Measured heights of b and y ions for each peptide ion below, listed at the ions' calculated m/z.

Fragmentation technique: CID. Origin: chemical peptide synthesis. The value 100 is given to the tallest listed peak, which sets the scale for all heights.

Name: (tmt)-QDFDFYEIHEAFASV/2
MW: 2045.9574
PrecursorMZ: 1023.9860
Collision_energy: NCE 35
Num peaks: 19
473.256 5 b2
712.838 24 b9^2
735.351 15 b4
760.362 7 y7
777.359 73 b10^2
812.878 100 b11^2
873.446 4 y8
882.419 6 b5
886.412 65 b12^2
921.930 59 b13^2
965.446 12 b14^2
1002.489 1 y9
1045.483 5 b6
1174.525 22 b7
1287.609 32 b8
1312.621 4 y11
1424.668 6 b9
1553.711 2 b10
1574.716 2 y13

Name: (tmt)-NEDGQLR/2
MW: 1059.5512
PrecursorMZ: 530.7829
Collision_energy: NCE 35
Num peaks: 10
175.119 8 y1
288.203 1 y2
344.213 5 b1
416.262 3 y3
473.256 100 b2
588.283 95 b3
645.304 4 b4
717.353 4 y6
773.363 23 b5
886.447 14 b6

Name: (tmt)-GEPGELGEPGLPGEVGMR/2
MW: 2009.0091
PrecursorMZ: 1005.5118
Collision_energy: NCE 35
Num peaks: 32
287.192 2 b1
363.181 2 y3
416.234 58 b2
462.249 20 y4
513.287 3 b3
570.308 7 b4
571.287 4 y11^2
591.292 2 y5
648.313 2 y6
699.351 48 b5
745.366 63 y7
797.898 6 y16^2
812.435 30 b6
858.450 7 y8
869.457 36 b7
915.472 6 y9
998.499 4 b8
1012.524 100 y10
1095.552 2 b9
1141.567 6 y11
1152.573 12 b10
1198.589 32 y12
1265.657 40 b11
1311.673 30 y13
1419.732 1 b13
1440.715 4 y14
1497.737 3 y15
1548.774 8 b14
1594.789 69 y16
1647.843 3 b15
1723.832 2 y17
1835.905 4 b17

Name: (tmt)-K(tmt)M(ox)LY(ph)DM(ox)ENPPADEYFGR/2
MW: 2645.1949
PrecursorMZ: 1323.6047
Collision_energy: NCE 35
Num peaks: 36
477.719 1 y8^2
542.272 9 y4
587.428 22 b1
671.315 50 y5
721.306 1 y12^2
734.464 7 b2
786.342 6 y6
846.893 1 b9^2
847.548 6 b3
857.379 3 y7
895.419 2 b10^2
900.335 1 y14^2
930.938 2 b11^2
954.432 17 y8
956.877 4 y15^2
988.451 5 b12^2
1030.394 7 y16^2
1051.484 100 y9
1052.972 40 b13^2
1090.577 6 b4
1134.504 11 b14^2
1165.527 29 y10
1205.604 59 b5
1208.038 12 b15^2
1236.549 17 b16^2
1294.570 15 y11
1352.640 3 b6
1441.605 54 y12
1481.682 14 b7
1556.632 3 y13
1595.725 33 b8
1692.778 3 b9
1799.662 3 y14
1860.868 2 b11
1912.746 8 y15
1975.895 14 b12

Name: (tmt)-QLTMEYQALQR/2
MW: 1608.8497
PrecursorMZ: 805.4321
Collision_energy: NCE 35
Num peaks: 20
303.178 4 y2
358.229 65 b1
416.262 5 y3
454.235 1 y7^2
471.313 43 b2
487.299 13 y4
572.361 37 b3
615.357 12 y5
703.401 29 b4
778.421 75 y6
832.444 100 b5
907.463 28 y7
995.507 24 b6
1038.504 47 y8
1123.566 35 b7
1139.551 94 y9
1194.603 37 b8
1252.635 78 y10
1307.687 23 b9
1435.745 21 b10

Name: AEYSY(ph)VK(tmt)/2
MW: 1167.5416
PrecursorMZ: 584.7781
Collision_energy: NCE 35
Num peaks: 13
201.087 4 b2
364.150 9 b3
376.276 42 y1
403.207 9 y4^2
451.182 8 b4
475.344 43 y2
484.738 100 y5^2
549.260 7 y6^2
694.212 11 b5
718.374 13 y3
793.280 12 b6
805.406 25 y4
968.469 5 y5

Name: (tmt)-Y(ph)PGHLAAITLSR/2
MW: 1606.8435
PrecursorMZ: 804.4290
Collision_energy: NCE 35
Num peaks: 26
375.235 2 y3
473.200 23 b1
474.731 8 b6^2
476.283 7 y4
510.249 6 b7^2
566.791 3 b8^2
568.333 3 y11^2
570.253 1 b2
589.367 5 y5
617.315 1 b9^2
627.274 4 b3
660.404 8 y6
673.857 3 b10^2
717.373 2 b11^2
731.441 12 y7
764.333 100 b4
844.525 7 y8
877.417 6 b5
948.454 10 b6
981.584 4 y9
1019.491 7 b7
1038.605 1 y10
1132.575 9 b8
1135.658 45 y11
1233.623 3 b9
1433.739 4 b11

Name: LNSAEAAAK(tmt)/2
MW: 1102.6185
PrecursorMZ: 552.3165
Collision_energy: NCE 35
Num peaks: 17
228.134 5 b2
315.166 5 b3
359.718 3 y5^2
376.276 77 y1
386.203 4 b4
438.753 5 y7^2
447.313 100 y2
495.775 2 y8^2
515.246 16 b5
518.350 71 y3
586.283 16 b6
589.387 57 y4
657.320 23 b7
718.430 27 y5
728.357 18 b8
789.467 7 y6
876.499 11 y7

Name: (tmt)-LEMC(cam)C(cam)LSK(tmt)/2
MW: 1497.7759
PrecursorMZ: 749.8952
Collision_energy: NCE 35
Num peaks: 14
343.254 39 b1
376.276 33 y1
463.308 55 y2
472.297 97 b2
576.392 34 y3
603.337 37 b3
736.422 36 y4
763.368 22 b4
896.453 73 y5
923.399 31 b5
1027.494 100 y6
1036.483 39 b6
1123.515 30 b7
1156.536 86 y7

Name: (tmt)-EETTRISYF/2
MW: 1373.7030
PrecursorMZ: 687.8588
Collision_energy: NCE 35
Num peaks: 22
329.150 13 y2
343.187 2 y5^2
359.213 29 b1
393.711 5 y6^2
416.182 12 y3
423.730 62 b5^2
444.235 2 y7^2
480.272 15 b6^2
488.255 50 b2
508.756 6 y8^2
523.788 48 b7^2
529.266 3 y4
589.303 27 b3
605.319 100 b8^2
690.351 5 b4
786.414 16 y6
846.452 5 b5
887.462 56 y7
959.536 5 b6
1016.505 36 y8
1046.568 8 b7
1209.631 4 b8

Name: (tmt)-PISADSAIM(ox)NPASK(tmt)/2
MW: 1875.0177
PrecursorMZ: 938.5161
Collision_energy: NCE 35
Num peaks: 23
376.276 26 y1
440.307 16 b2
463.308 21 y2
527.339 16 b3
598.376 11 b4
631.398 53 y4
675.350 5 y11^2
713.403 100 b5
745.441 26 y5
800.435 16 b6
871.472 26 b7
892.476 21 y6
984.556 32 b8
1005.560 16 y7
1076.597 5 y8
1131.592 21 b9
1163.629 58 y9
1245.635 21 b10
1278.656 11 y10
1349.693 11 y11
1413.724 5 b12
1436.725 11 y12
1500.757 5 b13

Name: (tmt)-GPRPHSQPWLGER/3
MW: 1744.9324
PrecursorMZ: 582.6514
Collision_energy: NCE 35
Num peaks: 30
175.119 9 y1
270.676 6 b3^2
287.192 5 b1
304.162 1 y2
330.677 3 y5^2
361.183 4 y3
379.203 15 y6^2
384.244 1 b2
387.732 6 b5^2
431.248 7 b6^2
474.267 9 y4
486.749 12 y8^2
495.278 31 b7^2
540.346 11 b3
543.804 10 b8^2
555.278 8 y9^2
603.804 4 y10^2
637.398 47 b4
660.346 6 y5
693.386 59 b10^2
721.896 32 b11^2
730.381 9 y12^2
757.399 47 y6
774.457 4 b5
786.418 100 b12^2
861.489 1 b6
885.458 5 y7
972.490 14 y8
989.548 7 b7
1206.601 5 y10